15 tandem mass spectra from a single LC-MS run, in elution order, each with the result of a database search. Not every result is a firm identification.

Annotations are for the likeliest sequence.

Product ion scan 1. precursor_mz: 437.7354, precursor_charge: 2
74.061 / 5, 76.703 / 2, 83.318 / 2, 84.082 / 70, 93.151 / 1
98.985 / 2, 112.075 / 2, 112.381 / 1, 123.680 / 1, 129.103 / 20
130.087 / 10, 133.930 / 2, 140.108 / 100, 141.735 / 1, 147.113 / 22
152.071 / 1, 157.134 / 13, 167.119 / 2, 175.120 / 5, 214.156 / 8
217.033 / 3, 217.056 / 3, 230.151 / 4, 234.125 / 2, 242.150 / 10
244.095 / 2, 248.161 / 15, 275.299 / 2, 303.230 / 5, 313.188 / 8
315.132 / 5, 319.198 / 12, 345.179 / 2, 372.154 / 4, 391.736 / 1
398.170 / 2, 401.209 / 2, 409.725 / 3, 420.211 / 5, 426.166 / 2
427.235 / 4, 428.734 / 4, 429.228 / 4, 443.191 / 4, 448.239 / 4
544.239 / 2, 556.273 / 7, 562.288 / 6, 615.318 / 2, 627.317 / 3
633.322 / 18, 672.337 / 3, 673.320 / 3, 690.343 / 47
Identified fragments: 74.061 imm. T; 84.082 imm. K-NH3; 129.103 y1-H2O; 130.087 y1-NH3; 147.113 y1; 157.134 a1; 214.156 a2; 230.151 y2-H2O; 242.150 b2; 244.095 internal-NE; 248.161 y2; 313.188 b3; 315.132 internal-ANE; 319.198 y3; 372.154 internal-GANE; 427.235 b4; 428.734 p-H2O 2+; 448.239 y4; 556.273 b5; 562.288 y5; 627.317 b6; 633.322 y6; 672.337 y7-H2O; 673.320 y7-NH3; 690.343 y7
Assignment: [+56.0262]-KGANEATK (prob. 0.60); or K[+56.0262]GANEATK (prob. 0.30)
The fragments leave the site open.

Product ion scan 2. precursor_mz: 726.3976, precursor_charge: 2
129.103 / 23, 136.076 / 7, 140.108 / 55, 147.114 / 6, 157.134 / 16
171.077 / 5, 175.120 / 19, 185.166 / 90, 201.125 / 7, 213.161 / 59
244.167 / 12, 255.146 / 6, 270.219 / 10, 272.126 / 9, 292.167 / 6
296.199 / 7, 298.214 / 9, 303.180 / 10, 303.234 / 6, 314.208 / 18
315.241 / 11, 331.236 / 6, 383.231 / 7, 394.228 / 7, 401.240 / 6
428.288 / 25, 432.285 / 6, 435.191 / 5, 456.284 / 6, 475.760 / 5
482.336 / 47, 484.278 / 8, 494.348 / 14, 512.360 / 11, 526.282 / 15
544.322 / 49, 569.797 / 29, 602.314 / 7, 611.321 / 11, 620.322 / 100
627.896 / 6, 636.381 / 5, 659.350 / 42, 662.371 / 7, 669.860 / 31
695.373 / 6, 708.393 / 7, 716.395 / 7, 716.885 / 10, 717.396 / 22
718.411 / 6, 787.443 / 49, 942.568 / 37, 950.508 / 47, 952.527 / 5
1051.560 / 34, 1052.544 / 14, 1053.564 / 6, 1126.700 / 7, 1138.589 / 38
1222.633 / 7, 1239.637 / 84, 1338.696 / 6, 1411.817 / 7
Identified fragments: 136.076 imm. Y; 175.120 y1; 185.166 a2; 201.125 internal-VT; 213.161 b2; 292.167 internal-YK; 296.199 b3-H2O; 303.180 y3; 314.208 b3; 383.231 b4-H2O; 394.228 y7 2+; 401.240 b4; 475.760 y8 2+; 484.278 b5-H2O; 526.282 y9 2+; 544.322 y5; 569.797 y10 2+; 611.321 y11-H2O 2+; 620.322 y11 2+; 659.350 y6; 669.860 y12 2+; 717.396 p-H2O 2+; 787.443 y7; 950.508 y8; 1051.560 y9; 1138.589 y10; 1239.637 y11; 1338.696 y12
Assignment: IVTSTYKDGK[+56.0262]GAR (prob. 0.90)

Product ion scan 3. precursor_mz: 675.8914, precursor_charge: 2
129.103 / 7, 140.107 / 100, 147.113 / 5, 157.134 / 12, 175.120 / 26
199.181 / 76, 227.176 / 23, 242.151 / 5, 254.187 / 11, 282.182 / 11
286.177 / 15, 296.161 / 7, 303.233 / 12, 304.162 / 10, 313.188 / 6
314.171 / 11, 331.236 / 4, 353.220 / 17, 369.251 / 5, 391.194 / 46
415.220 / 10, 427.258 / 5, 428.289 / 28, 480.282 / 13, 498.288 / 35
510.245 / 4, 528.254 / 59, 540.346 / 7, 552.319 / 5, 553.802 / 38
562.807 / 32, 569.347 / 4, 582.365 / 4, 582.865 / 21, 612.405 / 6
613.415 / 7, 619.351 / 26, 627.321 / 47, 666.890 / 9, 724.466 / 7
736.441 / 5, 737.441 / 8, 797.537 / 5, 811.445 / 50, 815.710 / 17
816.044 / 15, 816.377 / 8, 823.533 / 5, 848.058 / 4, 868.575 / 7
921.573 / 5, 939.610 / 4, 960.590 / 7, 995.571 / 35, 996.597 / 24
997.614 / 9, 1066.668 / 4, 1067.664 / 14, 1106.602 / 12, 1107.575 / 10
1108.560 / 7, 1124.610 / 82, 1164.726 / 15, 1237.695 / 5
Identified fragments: 175.120 y1; 199.181 a2; 227.176 b2; 286.177 internal-EK[+56.0262]-CO; 296.161 internal-EK[+56.0262]-H2O; 304.162 y2; 314.171 internal-EK[+56.0262]; 369.251 internal-K[+56.0262]K[+56.0262]; 391.194 y3; 427.258 internal-IEK[+56.0262]; 498.288 y7 2+; 510.245 y4-H2O; 528.254 y4; 540.346 b4; 553.802 y8-H2O 2+; 562.807 y8 2+; 619.351 y9 2+; 627.321 y5; 666.890 p-H2O 2+; 724.466 b5; 811.445 y6; 823.533 b6; 960.590 b7; 995.571 y7; 1106.602 y8-H2O; 1107.575 y8-NH3; 1124.610 y8; 1237.695 y9
Assignment: LIEK[+56.0262]K[+56.0262]VHSER (prob. 0.90)

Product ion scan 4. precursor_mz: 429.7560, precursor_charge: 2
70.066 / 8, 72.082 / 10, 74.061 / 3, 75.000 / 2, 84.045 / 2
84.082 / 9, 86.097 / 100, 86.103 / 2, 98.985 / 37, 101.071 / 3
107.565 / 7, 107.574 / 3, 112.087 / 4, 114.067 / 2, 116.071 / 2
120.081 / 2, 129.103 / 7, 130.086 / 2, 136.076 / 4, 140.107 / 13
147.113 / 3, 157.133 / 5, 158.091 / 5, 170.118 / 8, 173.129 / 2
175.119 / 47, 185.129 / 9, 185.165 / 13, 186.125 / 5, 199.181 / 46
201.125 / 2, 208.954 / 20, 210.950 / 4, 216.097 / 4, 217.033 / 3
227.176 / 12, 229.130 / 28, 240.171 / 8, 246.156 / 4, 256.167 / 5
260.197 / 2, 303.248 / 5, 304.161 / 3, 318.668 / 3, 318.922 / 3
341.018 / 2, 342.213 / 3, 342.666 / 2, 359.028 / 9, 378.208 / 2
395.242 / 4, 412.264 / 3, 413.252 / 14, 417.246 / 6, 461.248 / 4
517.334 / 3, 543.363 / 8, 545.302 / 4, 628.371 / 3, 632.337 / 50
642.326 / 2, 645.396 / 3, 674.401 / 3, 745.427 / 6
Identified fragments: 84.045 imm. E-H2O; 86.097 imm. L/I; 101.071 imm. Q; 112.087 imm. R-NH3; 158.091 y1-NH3; 173.129 internal-LS-CO; 175.119 y1; 199.181 a2; 201.125 internal-LS; 216.097 internal-SQ; 227.176 b2; 304.161 y2; 417.246 y3; 545.302 y4; 632.337 y5; 745.427 y6
Assignment: LLSQLER (prob. 0.90)

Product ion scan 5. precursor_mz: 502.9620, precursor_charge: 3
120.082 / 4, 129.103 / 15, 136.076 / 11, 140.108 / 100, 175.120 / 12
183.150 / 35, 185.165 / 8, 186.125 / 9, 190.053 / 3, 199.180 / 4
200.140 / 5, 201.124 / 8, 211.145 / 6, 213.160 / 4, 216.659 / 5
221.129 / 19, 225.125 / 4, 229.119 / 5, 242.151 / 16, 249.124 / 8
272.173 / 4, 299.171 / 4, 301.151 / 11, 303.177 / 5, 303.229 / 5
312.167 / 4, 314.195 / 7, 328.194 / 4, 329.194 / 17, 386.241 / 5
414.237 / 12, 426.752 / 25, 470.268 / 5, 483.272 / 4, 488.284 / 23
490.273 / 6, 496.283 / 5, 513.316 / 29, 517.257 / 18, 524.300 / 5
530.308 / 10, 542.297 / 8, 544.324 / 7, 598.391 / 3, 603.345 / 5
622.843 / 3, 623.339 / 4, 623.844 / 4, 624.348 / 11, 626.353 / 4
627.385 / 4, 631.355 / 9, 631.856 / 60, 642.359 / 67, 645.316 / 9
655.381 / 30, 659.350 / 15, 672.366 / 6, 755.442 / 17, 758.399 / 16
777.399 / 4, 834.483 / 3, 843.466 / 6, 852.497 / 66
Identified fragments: 175.120 y1; 186.125 b2; 272.173 y2; 301.151 b3; 312.167 y3-NH3; 328.194 b6 2+; 329.194 y3; 386.241 a4; 414.237 b4; 426.752 y7 2+; 513.316 y4; 624.348 y5-H2O; 627.385 a6; 642.359 y5; 655.381 b6; 755.442 y6; 834.483 y7-H2O; 852.497 y7
Assignment: GKDIGK[+56.0262]PIEK[+56.0262]GPR (prob. 0.90)

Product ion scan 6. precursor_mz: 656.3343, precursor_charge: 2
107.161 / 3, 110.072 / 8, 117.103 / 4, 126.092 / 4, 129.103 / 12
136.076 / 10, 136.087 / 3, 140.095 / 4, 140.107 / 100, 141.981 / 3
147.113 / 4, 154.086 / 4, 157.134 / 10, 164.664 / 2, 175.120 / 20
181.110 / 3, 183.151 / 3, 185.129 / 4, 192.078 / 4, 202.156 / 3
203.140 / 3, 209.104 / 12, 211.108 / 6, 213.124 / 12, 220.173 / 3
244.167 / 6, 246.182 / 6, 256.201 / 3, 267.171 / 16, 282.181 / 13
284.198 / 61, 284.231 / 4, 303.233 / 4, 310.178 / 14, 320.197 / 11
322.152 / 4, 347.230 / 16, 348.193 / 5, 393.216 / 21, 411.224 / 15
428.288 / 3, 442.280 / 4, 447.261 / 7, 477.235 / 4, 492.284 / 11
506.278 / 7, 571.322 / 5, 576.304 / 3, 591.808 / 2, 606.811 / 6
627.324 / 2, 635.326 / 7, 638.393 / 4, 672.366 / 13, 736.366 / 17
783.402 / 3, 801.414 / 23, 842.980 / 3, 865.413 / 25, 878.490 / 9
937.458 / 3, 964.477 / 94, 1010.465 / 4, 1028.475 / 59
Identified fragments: 136.076 imm. Y; 175.120 y1; 256.201 a2; 267.171 b2-NH3; 284.198 b2; 322.152 y2; 442.280 y4-CH4SO; 447.261 b3; 477.235 internal-K[+56.0262]YE; 506.278 y4; 571.322 y5-CH4SO; 576.304 b4; 606.811 y9 2+; 635.326 y5; 672.366 y6-CH4SO; 736.366 y6; 801.414 y7-CH4SO; 865.413 y7; 964.477 y8-CH4SO; 1010.465 y8-H2O; 1028.475 y8
Assignment: VK[+56.0262]YETELAM[+15.9949]R (prob. 0.90)

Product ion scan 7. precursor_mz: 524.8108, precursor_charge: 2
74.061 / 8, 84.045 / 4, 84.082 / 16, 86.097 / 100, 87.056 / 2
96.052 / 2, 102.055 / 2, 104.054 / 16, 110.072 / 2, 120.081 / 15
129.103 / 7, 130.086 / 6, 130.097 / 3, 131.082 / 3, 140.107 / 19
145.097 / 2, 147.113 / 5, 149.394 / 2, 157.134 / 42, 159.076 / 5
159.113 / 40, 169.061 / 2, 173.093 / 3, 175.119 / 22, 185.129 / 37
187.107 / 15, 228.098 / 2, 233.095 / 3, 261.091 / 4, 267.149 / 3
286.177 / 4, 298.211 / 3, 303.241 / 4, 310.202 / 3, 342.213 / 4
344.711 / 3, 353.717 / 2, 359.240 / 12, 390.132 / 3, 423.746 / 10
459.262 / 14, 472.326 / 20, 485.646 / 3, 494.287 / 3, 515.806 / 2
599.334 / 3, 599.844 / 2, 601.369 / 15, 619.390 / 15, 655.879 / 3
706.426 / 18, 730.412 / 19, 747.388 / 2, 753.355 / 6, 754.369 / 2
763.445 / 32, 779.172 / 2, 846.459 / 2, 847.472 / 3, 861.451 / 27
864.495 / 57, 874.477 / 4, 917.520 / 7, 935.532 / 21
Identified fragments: 74.061 imm. T; 86.097 imm. L/I; 120.081 imm. F; 131.082 internal-TG-CO; 145.097 internal-AT-CO; 157.134 a2; 159.076 internal-TG; 173.093 internal-AT; 175.119 y1; 185.129 b2; 286.177 b3; 298.211 internal-LK[+56.0262]; 310.202 y4 2+; 342.213 y2-NH3; 344.711 y5-H2O 2+; 353.717 y5 2+; 359.240 y2; 423.746 y7-H2O 2+; 459.262 y8-H2O 2+; 472.326 y3; 515.806 p-H2O 2+; 619.390 y4; 706.426 y5; 763.445 y6; 847.472 y7-NH3; 864.495 y7; 917.520 y8-H2O; 935.532 y8
Assignment: IATGSFLK[+56.0262]R (prob. 0.90)

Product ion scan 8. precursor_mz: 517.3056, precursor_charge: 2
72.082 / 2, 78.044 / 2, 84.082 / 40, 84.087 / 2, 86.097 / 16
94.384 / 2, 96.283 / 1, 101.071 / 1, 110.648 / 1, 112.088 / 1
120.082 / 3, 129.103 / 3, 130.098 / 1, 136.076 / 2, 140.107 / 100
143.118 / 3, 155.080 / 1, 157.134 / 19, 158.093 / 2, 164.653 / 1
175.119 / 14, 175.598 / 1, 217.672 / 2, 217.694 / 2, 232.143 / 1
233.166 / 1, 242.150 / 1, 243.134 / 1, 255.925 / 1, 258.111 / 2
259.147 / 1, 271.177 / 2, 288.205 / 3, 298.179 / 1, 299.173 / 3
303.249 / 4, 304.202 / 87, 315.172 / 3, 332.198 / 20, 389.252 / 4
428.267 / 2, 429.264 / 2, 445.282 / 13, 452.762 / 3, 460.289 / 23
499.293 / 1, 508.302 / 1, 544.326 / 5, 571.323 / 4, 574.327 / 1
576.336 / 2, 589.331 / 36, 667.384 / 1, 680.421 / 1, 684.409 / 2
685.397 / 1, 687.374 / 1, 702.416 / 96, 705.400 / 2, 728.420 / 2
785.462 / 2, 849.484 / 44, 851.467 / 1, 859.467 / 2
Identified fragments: 86.097 imm. L/I; 112.088 imm. R-NH3; 120.082 imm. F; 157.134 a1; 158.093 y1-NH3; 175.119 y1; 243.134 internal-LE; 271.177 y2-NH3; 288.205 y2; 304.202 a2; 315.172 b2-NH3; 332.198 b2; 389.252 y3; 445.282 b3; 460.289 y4; 508.302 p-H2O 2+; 571.323 y5-H2O; 574.327 b4; 589.331 y5; 684.409 y6-H2O; 702.416 y6; 849.484 y7
Assignment: K[+56.0262]FLEATLR (prob. 0.90)

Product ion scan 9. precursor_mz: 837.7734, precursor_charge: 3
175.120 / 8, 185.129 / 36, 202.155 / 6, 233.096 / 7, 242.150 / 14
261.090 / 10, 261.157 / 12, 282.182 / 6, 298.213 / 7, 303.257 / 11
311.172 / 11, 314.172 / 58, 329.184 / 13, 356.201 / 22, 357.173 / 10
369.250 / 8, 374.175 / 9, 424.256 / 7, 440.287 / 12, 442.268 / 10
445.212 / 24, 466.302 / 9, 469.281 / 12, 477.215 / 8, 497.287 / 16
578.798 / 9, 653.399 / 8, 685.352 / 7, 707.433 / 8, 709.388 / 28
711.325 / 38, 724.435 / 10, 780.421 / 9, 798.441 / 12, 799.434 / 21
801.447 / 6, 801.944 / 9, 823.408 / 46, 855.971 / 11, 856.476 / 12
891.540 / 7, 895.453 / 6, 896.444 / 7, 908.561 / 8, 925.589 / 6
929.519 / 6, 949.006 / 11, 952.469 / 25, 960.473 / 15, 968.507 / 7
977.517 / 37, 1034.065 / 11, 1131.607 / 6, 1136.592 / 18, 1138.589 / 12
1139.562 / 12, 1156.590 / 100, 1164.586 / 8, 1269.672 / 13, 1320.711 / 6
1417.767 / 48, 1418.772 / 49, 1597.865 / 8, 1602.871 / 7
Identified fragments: 185.129 b2; 233.096 internal-EM-CO; 261.090 internal-EM; 261.157 y2; 298.213 internal-K[+56.0262]I; 311.172 internal-GSK[+56.0262]-H2O; 314.172 b3; 329.184 internal-GSK[+56.0262]; 374.175 internal-IEM; 442.268 internal-LGSK[+56.0262]; 445.212 b4; 497.287 y4; 578.798 y10 2+; 799.434 y14 2+; 823.408 y7; 855.971 y15 2+; 856.476 y15 2+ M+1; 949.006 y17 2+; 960.473 y8; 968.507 y18-H2O 2+; 977.517 y18 2+; 1034.065 y19 2+; 1138.589 y10-H2O; 1139.562 y10-NH3; 1156.590 y10; 1269.672 y11; 1597.865 y14
Assignment: AIEMLGGELGSK[+56.0262]IPVHPNDHVNK (prob. 0.85)

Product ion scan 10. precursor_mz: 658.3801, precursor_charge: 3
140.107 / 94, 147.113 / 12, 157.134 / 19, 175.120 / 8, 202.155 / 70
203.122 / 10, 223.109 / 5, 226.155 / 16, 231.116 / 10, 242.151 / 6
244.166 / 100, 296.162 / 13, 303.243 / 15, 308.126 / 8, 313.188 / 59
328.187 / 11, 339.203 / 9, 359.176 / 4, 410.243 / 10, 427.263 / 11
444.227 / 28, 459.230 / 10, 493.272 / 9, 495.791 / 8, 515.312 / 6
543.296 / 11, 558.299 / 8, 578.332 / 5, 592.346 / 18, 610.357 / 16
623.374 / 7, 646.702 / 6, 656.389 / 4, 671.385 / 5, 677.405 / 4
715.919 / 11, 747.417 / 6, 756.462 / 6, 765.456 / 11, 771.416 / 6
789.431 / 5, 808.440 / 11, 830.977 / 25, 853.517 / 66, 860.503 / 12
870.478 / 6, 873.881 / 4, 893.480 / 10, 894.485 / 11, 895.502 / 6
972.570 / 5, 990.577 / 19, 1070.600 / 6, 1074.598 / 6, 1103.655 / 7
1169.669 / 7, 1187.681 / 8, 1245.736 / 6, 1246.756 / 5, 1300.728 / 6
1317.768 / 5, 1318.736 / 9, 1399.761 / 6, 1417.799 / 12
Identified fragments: 147.113 y1; 157.134 a1; 203.122 internal-MV-CO; 226.155 y2-H2O; 231.116 internal-MV; 242.151 internal-GK[+56.0262]; 244.166 y2; 296.162 b2-NH3; 313.188 b2; 328.187 internal-VID; 339.203 internal-PGK[+56.0262]; 359.176 internal-QMV; 410.243 internal-PGK[+56.0262]A; 427.263 y8 2+; 444.227 b3; 459.230 internal-MVID; 495.791 y9 2+; 515.312 y5; 543.296 b4; 610.357 internal-PGK[+56.0262]ATV; 656.389 b5; 715.919 y13 2+; 756.462 y7; 765.456 y14 2+; 771.416 b6; 830.977 y15 2+; 853.517 y8; 870.478 b7; 972.570 y9-H2O; 990.577 y9; 1103.655 y10; 1300.728 y12-NH3; 1317.768 y12
Assignment: K[+56.0262]QMVIDVLHPGK[+56.0262]ATVPK (prob. 0.90)

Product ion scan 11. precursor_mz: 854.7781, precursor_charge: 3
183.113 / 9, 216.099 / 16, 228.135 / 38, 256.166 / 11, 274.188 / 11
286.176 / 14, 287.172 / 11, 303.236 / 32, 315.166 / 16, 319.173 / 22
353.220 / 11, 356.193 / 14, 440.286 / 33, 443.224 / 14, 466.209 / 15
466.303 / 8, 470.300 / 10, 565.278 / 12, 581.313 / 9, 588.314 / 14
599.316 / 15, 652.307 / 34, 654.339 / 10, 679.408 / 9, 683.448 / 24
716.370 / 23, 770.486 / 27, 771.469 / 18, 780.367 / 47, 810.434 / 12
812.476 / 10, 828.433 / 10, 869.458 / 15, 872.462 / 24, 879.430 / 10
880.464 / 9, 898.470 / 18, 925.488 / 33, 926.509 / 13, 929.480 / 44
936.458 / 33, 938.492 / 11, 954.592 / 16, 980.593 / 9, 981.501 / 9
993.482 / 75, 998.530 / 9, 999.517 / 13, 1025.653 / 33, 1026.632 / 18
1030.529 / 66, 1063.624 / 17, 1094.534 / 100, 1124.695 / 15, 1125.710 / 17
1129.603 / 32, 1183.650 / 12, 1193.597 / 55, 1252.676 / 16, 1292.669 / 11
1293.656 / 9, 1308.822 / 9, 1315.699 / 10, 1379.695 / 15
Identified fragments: 216.099 internal-QS; 228.135 b3; 286.176 internal-K[+56.0262]T; 315.166 internal-VQS; 319.173 y3; 356.193 b4; 443.224 b5; 466.209 y4; 470.300 internal-K[+56.0262]TK[+56.0262]; 565.278 y5; 581.313 b7-H2O; 588.314 y6-CH4SO; 599.316 b7; 652.307 y6; 716.370 y7-CH4SO; 780.367 y7; 872.462 y9-CH4SO; 879.430 y8; 880.464 b9-H2O; 898.470 b9; 929.480 y10-CH4SO; 936.458 y9; 981.501 b10-H2O; 993.482 y10; 999.517 b10; 1030.529 y11-CH4SO; 1094.534 y11; 1129.603 y12-CH4SO; 1183.650 b11; 1193.597 y12; 1292.669 y13; 1315.699 y14-CH4SO; 1379.695 y14
Assignment: GAVQSGVDK[+56.0262]TK[+56.0262]SVVTGGVQSVM[+15.9949]GSR (prob. 0.90)

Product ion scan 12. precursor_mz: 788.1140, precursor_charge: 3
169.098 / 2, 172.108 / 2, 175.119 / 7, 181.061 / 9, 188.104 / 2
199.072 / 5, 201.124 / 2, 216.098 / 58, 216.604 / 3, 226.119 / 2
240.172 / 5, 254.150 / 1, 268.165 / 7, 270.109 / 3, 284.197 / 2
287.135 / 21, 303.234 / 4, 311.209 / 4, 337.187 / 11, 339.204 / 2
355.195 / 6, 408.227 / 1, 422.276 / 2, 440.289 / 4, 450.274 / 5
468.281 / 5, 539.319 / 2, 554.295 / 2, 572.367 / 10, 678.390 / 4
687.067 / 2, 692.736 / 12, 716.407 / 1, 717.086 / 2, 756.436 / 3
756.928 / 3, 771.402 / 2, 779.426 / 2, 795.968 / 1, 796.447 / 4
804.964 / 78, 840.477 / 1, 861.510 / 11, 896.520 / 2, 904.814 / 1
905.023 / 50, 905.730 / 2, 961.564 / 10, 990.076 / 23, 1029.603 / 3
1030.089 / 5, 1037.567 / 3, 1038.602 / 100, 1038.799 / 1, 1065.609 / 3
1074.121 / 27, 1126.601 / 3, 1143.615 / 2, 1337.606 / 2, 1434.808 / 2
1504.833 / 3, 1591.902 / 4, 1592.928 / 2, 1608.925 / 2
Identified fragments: 169.098 internal-AP; 175.119 y1; 188.104 a2; 199.072 b2-NH3; 201.124 internal-IS; 216.098 b2; 226.119 internal-APG; 254.150 internal-PGV; 268.165 internal-PGI; 270.109 b3-NH3; 287.135 b3; 339.204 internal-APGI; 355.195 internal-PGIS; 468.281 internal-PGISL; 554.295 b6; 572.367 y5; 678.390 y12 2+; 692.736 y20 3+; 756.436 y14 2+; 796.447 y15-NH3 2+; 804.964 y15 2+; 861.510 y16 2+; 905.023 y17 2+; 961.564 y18 2+; 990.076 y19 2+; 1029.603 y20-H2O 2+; 1030.089 y20-NH3 2+; 1038.602 y20 2+; 1065.609 y21-NH3 2+; 1074.121 y21 2+; 1126.601 y10-NH3; 1143.615 y10; 1591.902 y15-NH3; 1608.925 y15
Assignment: SQAPGISLPGVLVGNK[+56.0262]TDLAGRR (prob. 0.85)

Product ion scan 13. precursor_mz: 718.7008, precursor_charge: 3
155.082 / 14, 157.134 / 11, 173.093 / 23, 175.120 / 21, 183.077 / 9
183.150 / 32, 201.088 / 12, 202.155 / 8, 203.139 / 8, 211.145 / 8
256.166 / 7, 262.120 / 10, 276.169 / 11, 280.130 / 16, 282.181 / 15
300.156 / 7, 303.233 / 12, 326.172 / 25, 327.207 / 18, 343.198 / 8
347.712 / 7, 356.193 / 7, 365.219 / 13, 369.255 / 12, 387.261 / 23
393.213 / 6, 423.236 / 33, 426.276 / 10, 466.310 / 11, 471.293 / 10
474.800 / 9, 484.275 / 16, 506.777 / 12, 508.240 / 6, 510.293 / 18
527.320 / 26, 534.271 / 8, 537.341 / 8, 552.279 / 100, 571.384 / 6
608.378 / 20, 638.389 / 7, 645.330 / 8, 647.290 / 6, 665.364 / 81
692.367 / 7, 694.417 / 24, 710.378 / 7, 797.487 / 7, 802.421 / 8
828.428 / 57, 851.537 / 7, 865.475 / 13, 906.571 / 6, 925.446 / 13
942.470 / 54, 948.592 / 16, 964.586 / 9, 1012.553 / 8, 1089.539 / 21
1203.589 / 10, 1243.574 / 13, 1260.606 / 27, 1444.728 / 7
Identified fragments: 173.093 a2; 175.120 y1; 183.077 b2-H2O; 183.150 internal-PI-CO; 201.088 b2; 211.145 internal-PI; 262.120 internal-NF; 276.169 y2; 280.130 b3-H2O; 282.181 internal-API; 300.156 internal-DK[+56.0262]; 326.172 internal-PID; 356.193 internal-K[+56.0262]GN; 393.213 b4-H2O; 423.236 y3; 426.276 internal-K[+56.0262]K[+56.0262]G; 484.275 internal-DK[+56.0262]K[+56.0262]; 508.240 b5-H2O; 510.293 internal-PIDK[+56.0262]; 534.271 y4-H2O; 552.279 y4; 665.364 y5; 692.367 b6-H2O; 694.417 internal-PIDK[+56.0262]K[+56.0262]; 710.378 b6; 828.428 y6; 925.446 y7-NH3; 942.470 y7; 1089.539 y8; 1203.589 y9; 1243.574 y10-NH3; 1260.606 y10; 1444.728 y11
Assignment: EAPIDK[+56.0262]K[+56.0262]GNFNYIEFTR (prob. 0.90)

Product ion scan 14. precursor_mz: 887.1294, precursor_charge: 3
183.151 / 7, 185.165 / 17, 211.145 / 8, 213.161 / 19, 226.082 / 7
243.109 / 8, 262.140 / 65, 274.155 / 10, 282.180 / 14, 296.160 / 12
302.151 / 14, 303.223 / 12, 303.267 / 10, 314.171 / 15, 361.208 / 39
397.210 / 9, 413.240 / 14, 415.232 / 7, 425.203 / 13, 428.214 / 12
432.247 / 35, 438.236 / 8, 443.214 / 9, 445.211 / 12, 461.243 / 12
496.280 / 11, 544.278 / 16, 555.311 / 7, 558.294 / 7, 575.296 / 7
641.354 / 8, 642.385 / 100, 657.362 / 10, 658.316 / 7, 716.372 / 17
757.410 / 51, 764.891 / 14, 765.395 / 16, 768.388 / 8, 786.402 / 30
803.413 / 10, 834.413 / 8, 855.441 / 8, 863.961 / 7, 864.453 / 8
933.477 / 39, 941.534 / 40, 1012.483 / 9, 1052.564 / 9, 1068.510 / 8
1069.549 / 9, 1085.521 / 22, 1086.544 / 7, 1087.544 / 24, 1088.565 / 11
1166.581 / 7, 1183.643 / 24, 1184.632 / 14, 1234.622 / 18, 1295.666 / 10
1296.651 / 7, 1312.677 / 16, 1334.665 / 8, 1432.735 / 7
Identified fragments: 183.151 internal-PL-CO; 185.165 a2; 211.145 internal-PL; 213.161 b2; 243.109 internal-NQ; 262.140 y2; 282.180 internal-PLA; 296.160 internal-EK[+56.0262]-H2O; 302.151 internal-FPG; 314.171 internal-EK[+56.0262]; 361.208 y3; 397.210 internal-K[+56.0262]DP; 415.232 internal-PGFL; 425.203 internal-EK[+56.0262]E-H2O; 428.214 internal-QK[+56.0262]D; 432.247 y4; 443.214 internal-EK[+56.0262]E; 445.211 internal-MEK[+56.0262]; 461.243 internal-K[+56.0262]EF; 496.280 internal-PLAVD; 544.278 b9 2+; 558.294 internal-LMEK[+56.0262]; 642.385 y6; 657.362 b5; 658.316 internal-PGFLEN; 757.410 y7; 768.388 b6-H2O; 786.402 b6; 855.441 y15-NH3 2+; 863.961 y15 2+; 933.477 b7; 941.534 y8; 1052.564 y9-NH3; 1069.549 b9-H2O; 1087.544 b9; 1183.643 y10; 1234.622 b10; 1295.666 y11-NH3; 1312.677 y11
Assignment: VLMEK[+56.0262]EFPGFLENQK[+56.0262]DPLAVDK (prob. 0.85)

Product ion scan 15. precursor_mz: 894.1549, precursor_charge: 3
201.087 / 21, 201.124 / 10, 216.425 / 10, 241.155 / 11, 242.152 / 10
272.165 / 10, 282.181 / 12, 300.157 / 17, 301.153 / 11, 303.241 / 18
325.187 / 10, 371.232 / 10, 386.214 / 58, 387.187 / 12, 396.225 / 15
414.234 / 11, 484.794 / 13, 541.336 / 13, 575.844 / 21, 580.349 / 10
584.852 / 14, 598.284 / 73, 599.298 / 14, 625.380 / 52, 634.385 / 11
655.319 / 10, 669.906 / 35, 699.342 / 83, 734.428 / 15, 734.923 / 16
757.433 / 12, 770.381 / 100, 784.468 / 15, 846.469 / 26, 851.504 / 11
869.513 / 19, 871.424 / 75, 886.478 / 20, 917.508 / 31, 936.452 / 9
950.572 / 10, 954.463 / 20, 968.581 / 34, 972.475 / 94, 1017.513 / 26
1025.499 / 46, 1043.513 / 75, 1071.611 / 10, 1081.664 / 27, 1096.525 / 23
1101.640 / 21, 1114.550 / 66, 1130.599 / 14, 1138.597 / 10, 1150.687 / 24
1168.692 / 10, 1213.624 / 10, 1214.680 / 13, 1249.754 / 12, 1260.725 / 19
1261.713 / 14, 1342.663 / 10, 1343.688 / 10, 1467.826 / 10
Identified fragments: 201.087 internal-AE; 201.124 internal-SL; 242.152 internal-VAA; 300.157 internal-VAE; 301.153 b4; 371.232 internal-SK[+56.0262]V; 386.214 y4; 387.187 internal-SVAE; 396.225 b5-H2O; 414.234 b5; 484.794 b9 2+; 541.336 b10 2+; 575.844 b11-H2O 2+; 580.349 b6-H2O; 584.852 b11 2+; 625.380 b12-H2O 2+; 634.385 b12 2+; 669.906 b13 2+; 699.342 y7; 734.428 b14 2+; 734.923 b14 2+ M+1; 770.381 y8; 851.504 b8-H2O; 869.513 b8; 871.424 y9; 950.572 b9-H2O; 954.463 y10-H2O; 968.581 b9; 972.475 y10; 1025.499 y11-H2O; 1043.513 y11; 1081.664 b10; 1096.525 y12-H2O; 1114.550 y12; 1150.687 b11-H2O; 1168.692 b11; 1213.624 y13; 1249.754 b12-H2O; 1342.663 y14; 1467.826 b14
Assignment: AAASLK[+56.0262]SK[+56.0262]VLSVAEVAATTATPDGGPR (prob. 0.85)

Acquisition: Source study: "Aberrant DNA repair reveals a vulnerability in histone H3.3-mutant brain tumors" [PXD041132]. Source organism: Homo sapiens. Sample details: strain: U2OS; material: cells (histone gel bands from total extract). Cleaved with trypsin. Precursors were fragmented using HCD; instrument: Q Exactive HF.